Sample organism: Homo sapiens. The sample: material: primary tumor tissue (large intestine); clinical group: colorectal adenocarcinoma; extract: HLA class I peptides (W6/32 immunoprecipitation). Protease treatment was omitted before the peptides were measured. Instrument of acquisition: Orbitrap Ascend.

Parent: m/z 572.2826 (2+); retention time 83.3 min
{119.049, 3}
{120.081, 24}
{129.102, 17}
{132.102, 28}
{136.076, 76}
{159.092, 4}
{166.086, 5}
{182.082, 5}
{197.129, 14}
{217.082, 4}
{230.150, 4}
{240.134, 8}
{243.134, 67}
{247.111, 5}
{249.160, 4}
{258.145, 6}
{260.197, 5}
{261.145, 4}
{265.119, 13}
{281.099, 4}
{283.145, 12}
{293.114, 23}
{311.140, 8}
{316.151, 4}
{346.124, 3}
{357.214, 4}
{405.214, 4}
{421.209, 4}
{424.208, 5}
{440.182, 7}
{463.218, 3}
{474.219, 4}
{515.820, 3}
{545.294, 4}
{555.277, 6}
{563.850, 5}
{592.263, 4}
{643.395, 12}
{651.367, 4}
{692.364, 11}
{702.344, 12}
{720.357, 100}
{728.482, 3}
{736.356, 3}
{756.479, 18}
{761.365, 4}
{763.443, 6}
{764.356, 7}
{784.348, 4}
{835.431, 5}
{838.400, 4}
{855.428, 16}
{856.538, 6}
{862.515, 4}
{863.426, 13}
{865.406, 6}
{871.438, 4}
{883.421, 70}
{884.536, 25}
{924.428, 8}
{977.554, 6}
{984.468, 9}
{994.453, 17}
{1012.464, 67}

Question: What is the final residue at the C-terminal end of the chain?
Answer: Leucine or isoleucine (L/I)

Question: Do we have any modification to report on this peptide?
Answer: Modifications to report: none.

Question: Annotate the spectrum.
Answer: 132.102 -> y1, 261.145 -> y2, 424.208 -> y3, 258.145 -> b2, 474.219 -> b4, 720.357 -> b6, 883.421 -> b7, 1012.464 -> b8, 243.134 -> y2-H2O, 240.134 -> b2-H2O, 555.277 -> b5-H2O, 702.344 -> b6-H2O, 865.406 -> b7-H2O, 994.453 -> b8-H2O, 230.150 -> a2, 692.364 -> a6, 855.428 -> a7, 984.468 -> a8, 217.082 -> ES internal, 265.119 -> YE-CO internal, 283.145 -> FY-CO internal, 293.114 -> YE internal, 311.140 -> FY internal, 316.151 -> SEV internal, 346.124 -> ESE internal, 440.182 -> FYE internal, 463.218 -> SEVF internal, 120.081 -> F immonium, 136.076 -> Y immonium

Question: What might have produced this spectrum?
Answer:
- KESEVFYEL - firm

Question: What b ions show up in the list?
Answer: b2, b4, b6, b7 and b8.

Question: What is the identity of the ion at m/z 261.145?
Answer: At m/z 261.145: y2, corresponding to the last 2 residues (EL), charge 1+.

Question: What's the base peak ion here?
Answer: The ion at m/z 720.357 is b6, corresponding to the first 6 residues (KESEVF), charge 1+.

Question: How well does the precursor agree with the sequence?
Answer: We calculate m/z 572.2821, so the error is +1.0 ppm.